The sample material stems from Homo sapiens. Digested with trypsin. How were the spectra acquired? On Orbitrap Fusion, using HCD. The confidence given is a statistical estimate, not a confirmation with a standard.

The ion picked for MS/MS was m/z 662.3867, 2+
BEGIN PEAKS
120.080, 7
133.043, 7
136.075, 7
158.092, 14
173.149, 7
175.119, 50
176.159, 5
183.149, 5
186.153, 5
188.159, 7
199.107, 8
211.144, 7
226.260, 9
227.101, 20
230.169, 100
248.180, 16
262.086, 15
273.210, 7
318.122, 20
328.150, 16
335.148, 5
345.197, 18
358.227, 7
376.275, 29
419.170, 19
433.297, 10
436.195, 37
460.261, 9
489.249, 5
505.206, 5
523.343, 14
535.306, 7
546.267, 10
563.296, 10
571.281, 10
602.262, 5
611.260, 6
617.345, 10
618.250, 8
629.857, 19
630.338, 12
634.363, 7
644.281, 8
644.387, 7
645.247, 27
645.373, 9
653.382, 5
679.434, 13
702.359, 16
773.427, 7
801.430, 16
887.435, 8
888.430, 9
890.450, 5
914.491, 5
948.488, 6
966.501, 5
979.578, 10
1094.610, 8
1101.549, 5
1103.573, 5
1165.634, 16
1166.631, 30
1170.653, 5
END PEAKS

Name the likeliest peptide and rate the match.
(+229.16)-DGSGVGVFK(+229.16)
Probability correct: 0.99

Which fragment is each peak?
120.08 (imm F); 230.17 (cleaved tag); 345.20 (b1); 376.28 (y1); 489.25 (b3); 523.34 (y2); 546.27 (b4); 653.38 (parent-H2O++); 679.43 (y4); 702.36 (b6); 801.43 (b7); 948.49 (b8); 979.58 (y8)

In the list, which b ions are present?
b1, b3, b4, b6, b7 and b8.

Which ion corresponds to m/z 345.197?
It is b1 at m/z 345.197: the first residue (D), charge 1+.